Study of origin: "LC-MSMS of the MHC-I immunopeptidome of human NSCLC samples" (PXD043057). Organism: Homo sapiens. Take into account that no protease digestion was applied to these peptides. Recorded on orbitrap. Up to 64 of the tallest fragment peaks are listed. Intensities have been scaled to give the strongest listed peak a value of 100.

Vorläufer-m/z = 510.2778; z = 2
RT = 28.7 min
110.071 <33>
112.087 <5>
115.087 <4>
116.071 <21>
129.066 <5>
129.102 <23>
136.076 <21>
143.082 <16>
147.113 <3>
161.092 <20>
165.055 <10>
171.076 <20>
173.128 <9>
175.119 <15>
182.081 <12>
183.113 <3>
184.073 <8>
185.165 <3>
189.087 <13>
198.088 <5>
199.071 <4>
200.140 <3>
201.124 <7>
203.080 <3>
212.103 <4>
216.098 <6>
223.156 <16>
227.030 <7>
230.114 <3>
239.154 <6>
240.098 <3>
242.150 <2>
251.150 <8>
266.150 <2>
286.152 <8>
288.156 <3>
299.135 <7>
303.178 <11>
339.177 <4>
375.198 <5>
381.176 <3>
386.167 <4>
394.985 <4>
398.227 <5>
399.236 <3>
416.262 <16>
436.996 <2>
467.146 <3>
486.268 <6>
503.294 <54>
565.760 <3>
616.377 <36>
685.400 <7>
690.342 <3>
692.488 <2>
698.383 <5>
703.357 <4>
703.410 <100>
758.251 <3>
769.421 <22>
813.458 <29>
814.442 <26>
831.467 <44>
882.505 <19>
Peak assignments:
m/z 175.119: y1
m/z 303.178: y2
m/z 416.262: y3
m/z 503.294: y4
m/z 616.377: y5
m/z 703.410: y6
m/z 831.467: y7
m/z 189.087: b2
m/z 286.152: y2-NH3
m/z 399.236: y3-NH3
m/z 486.268: y4-NH3
m/z 685.400: y6-H2O
m/z 813.458: y7-H2O
m/z 814.442: y7-NH3
m/z 171.076: b2-H2O
m/z 299.135: b3-H2O
m/z 386.167: b4-H2O
m/z 161.092: a2
m/z 173.128: internal-SL-CO
m/z 183.113: internal-SL-H2O
m/z 198.088: internal-QS-H2O
m/z 201.124: internal-SL
m/z 212.103: internal-TQ-H2O
m/z 216.098: internal-QS
m/z 230.114: internal-TQ
m/z 242.150: internal-LQ
m/z 288.156: internal-SLS
m/z 112.087: immonium R-NH3
Best match: STQSLSLQR
ID confidence: confident, 99%
Other possibilities: none
Modified residues: none | Elemental formula: C41H74N14O16 | Intensity explained: 61% | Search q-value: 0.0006 | From protein: Uncharacterized protein C11orf96 (C11orf96, Q7Z7L8) | Position in protein: 93-101 | Species: Homo sapiens | Residues whose order the peaks leave open: S1-T2